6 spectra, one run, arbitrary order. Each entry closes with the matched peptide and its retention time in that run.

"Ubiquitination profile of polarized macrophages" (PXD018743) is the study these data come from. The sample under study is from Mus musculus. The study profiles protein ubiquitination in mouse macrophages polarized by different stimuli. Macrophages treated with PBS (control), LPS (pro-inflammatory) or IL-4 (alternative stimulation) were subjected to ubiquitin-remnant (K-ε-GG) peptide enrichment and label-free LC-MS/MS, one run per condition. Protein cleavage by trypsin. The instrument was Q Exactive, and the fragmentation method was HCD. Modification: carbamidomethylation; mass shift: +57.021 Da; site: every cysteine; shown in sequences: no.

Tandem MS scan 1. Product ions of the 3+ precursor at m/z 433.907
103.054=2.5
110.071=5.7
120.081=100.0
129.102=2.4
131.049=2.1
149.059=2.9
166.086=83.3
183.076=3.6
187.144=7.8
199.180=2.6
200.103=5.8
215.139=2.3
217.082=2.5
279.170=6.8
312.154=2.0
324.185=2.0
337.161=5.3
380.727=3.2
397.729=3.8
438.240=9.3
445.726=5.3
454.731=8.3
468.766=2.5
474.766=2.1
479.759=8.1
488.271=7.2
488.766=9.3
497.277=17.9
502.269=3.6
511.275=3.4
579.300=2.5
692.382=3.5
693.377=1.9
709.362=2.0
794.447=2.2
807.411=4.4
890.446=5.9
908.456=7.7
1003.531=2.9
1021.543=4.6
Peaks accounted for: y1 = 166.09; y2 = 279.17; b2 = 200.10; b3 = 337.16; b4 = 579.30; b5 = 692.38; b6 = 807.41; b7 = 908.46; b7++ = 454.73; b8 = 1021.54; b8++ = 511.28; b2-NH3 = 183.08; b7-H2O = 890.45; b7-H2O++ = 445.73; b8-H2O = 1003.53; b8-H2O++ = 502.27; internal TI-CO = 187.14; internal TI = 215.14; internal DT = 217.08; immonium H = 110.07; immonium F = 120.08
Best match: AQHK[+114.0429]LDTILF
Confidence: 99%
Eluted at 58.8 min

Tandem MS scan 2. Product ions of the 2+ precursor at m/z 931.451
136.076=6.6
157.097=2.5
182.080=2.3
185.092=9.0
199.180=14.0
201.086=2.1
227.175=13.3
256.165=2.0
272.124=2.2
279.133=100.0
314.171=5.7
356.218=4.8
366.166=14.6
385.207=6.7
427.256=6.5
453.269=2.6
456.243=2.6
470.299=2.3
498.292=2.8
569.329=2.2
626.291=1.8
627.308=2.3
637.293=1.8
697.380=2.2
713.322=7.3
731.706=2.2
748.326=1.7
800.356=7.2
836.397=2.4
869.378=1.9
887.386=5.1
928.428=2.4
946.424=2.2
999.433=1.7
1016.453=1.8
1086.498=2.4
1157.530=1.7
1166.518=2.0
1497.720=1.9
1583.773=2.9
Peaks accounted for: y1 = 182.08; y2 = 279.13; y3 = 366.17; b2 = 227.18; b3 = 356.22; b4 = 427.26; b5 = 498.29; b6 = 569.33; b7 = 697.38; b14 = 1583.77; a2 = 199.18; a5 = 470.30; internal SP-CO = 157.10; internal SP = 185.09; internal EA = 201.09; internal EAA = 272.12; internal LEA = 314.17; internal LEAA = 385.21; internal K[+114.0429]GYY = 626.29; immonium Y = 136.08
Best match: LLEAAAQSSK[+114.0429]GYYSPY
Confidence: 99%
Eluted at 53.6 min

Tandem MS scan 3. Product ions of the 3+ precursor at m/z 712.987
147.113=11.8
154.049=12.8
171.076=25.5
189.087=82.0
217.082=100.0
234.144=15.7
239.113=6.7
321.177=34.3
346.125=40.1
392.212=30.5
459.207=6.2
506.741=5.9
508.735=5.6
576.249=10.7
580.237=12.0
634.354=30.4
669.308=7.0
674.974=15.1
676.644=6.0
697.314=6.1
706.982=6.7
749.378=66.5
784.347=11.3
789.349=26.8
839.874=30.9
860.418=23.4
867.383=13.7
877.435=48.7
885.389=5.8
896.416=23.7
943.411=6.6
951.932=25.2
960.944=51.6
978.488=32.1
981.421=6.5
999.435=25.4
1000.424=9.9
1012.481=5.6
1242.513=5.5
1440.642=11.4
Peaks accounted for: y1 = 147.11; y2 = 234.14; y3 = 321.18; y4 = 392.21; y5 = 634.35; y6 = 749.38; y7 = 877.44; y8 = 978.49; y12 = 1440.64; y13++ = 789.35; y14++ = 839.87; y15++ = 896.42; y16++ = 960.94; b2 = 217.08; b3 = 346.13; b4 = 459.21; b6 = 697.31; b7 = 784.35; b8 = 885.39; b9 = 999.44; b10++ = 580.24; y7-NH3 = 860.42; y16-H2O++ = 951.93; b8-H2O = 867.38; b9-H2O = 981.42; b11-H2O = 1242.51; a2 = 189.09; precursor-H2O+++ = 706.98; internal TH = 239.11
Best match: SEELTHSTNCTQDK[+114.0429]ASSK
Confidence: 99%
Eluted at 20.0 min

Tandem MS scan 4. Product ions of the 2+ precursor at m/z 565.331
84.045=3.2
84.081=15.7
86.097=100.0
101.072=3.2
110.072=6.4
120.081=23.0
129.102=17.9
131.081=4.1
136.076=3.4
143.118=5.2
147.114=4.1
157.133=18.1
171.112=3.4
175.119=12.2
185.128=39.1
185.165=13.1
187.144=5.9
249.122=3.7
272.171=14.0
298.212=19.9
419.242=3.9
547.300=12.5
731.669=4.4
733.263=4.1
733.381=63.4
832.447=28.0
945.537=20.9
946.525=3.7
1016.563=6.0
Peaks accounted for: y1 = 175.12; y3 = 419.24; y4 = 547.30; y5 = 733.38; y6 = 832.45; y7 = 945.54; y8 = 1016.56; b2 = 185.13; b3 = 298.21; a2 = 157.13; immonium Q-NH3 = 84.05; immonium L/I = 86.10; immonium Q = 101.07
Best match: LALVWQLMR
Confidence: 99%
Eluted at 80.5 min

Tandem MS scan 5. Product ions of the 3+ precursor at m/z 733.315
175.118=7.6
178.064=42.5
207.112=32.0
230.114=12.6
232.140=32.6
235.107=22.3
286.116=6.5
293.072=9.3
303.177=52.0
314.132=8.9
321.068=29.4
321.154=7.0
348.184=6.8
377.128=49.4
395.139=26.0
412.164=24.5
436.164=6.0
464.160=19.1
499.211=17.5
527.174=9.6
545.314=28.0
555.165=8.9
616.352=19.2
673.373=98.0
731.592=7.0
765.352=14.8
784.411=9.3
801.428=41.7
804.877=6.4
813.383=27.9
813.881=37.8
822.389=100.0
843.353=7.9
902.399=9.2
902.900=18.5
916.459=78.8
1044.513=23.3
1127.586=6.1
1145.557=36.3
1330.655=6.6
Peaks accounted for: y1 = 175.12; y2 = 232.14; y3 = 303.18; y4 = 545.31; y5 = 616.35; y6 = 673.37; y7 = 801.43; y8 = 916.46; y9 = 1044.51; y10 = 1145.56; y12 = 1330.66; y15++ = 822.39; y16++ = 902.40; b2 = 235.11; b3 = 395.14; b4 = 555.17; y7-NH3 = 784.41; y14-NH3++ = 765.35; y15-H2O++ = 813.38; y15-NH3++ = 813.88; b3-H2O = 377.13; a2 = 207.11; a4 = 527.17; internal QT = 230.11; internal CC-CO = 293.07; internal PDT = 314.13; internal CC = 321.07; internal PDTGQ = 499.21; y16++ isotope = 902.90
Best match: FSCCPDTGQTQDQGAK[+114.0429]AGR
Confidence: 99%
Eluted at 27.8 min

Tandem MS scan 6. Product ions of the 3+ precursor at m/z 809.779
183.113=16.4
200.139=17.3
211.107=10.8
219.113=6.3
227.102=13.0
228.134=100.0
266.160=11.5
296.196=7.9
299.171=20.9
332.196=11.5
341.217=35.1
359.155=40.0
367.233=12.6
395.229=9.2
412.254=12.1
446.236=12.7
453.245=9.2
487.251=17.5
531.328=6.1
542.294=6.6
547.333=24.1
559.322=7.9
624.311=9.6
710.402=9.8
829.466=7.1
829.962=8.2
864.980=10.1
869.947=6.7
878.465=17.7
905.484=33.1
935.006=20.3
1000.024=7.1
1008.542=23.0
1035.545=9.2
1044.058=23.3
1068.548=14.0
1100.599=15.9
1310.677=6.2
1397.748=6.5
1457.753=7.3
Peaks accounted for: y3 = 359.16; y4 = 487.25; y5 = 624.31; y8 = 905.48; y8++ = 453.25; y9 = 1068.55; y11 = 1310.68; y12 = 1457.75; y15++ = 878.47; y16++ = 935.01; y17++ = 1008.54; y18++ = 1044.06; y19++ = 1100.60; b2 = 228.13; b3 = 341.22; b4 = 412.25; b5 = 559.32; y15-NH3++ = 869.95; y17-NH3++ = 1000.02; y18-NH3++ = 1035.55; b2-NH3 = 211.11; b4-NH3 = 395.23; b5-NH3 = 542.29; a2 = 200.14; a5 = 531.33; internal AF = 219.11; internal PE = 227.10; internal HK = 266.16; internal NLA = 299.17; internal LAF = 332.20; internal NLAF = 446.24; internal PALHK = 547.33
Best match: LNLAFIANLFNKYPALHKPEN
Confidence: 99%
Eluted at 84.0 min